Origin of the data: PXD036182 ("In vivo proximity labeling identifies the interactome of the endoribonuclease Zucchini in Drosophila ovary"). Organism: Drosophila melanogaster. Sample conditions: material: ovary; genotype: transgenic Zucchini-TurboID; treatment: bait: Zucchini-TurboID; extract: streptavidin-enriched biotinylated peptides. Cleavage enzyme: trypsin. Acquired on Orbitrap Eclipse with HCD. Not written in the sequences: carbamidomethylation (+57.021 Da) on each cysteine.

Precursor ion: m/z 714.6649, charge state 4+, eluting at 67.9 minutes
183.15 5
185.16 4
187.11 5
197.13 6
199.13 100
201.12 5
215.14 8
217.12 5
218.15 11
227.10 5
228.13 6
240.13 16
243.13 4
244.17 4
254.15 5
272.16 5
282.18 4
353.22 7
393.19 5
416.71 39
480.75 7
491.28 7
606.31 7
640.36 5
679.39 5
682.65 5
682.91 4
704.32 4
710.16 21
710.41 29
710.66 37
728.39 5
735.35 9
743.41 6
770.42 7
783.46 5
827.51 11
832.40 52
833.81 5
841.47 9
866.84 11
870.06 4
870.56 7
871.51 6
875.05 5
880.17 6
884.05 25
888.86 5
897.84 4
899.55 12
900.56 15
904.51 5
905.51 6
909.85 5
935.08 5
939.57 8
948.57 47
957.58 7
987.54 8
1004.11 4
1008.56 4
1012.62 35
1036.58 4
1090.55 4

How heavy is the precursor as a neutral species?
2854.630 Da, where the mass equals 4 times (m/z − 1.00728).

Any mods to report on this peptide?
None to report.

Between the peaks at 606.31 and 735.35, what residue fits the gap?
Observed 129.04, residue mass 129.04, matched to glutamate (E).

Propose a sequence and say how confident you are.
EKVTRIILAVFRNLIEKPEDSSVAK (0.99)

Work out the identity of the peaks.
832.40 -> y8+ | 948.57 -> b16++ | 416.71 -> y8++ | 710.66 -> parent-H2O++++ 13C2 | 1012.62 -> b17++ | 710.41 -> parent-H2O++++ 13C | 884.05 -> b15++ | 710.16 -> parent-H2O++++ | 240.13 -> b2-H2O+ | 827.51 -> b14++ | 866.84 -> y23+++ | 218.15 -> y2+ | 735.35 -> y7+ | 939.57 -> b16-H2O++ | 215.14 -> int(IE-CO) | 491.28 -> y5+ | 606.31 -> y6+ | 480.75 -> y9++ | 228.13 -> int(NL) | 880.17 -> b23+++ | 833.81 -> y22+++ | 875.05 -> b15-H2O++ | 201.12 -> y2-NH3+ | 227.10 -> int(PE) | 187.11 -> int(SV) | 1004.11 -> b17-NH3++ | 1008.56 -> y18++ | 243.13 -> int(IE)

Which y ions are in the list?
y2, y5, y6, y7, y8, y9, y18, y22 and y23.

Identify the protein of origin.
V-type proton ATPase subunit H (VhaSFD, Q9V3J1), residues 258 to 282.

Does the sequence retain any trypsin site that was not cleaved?
Missed after K2, R5 and R12; count 3.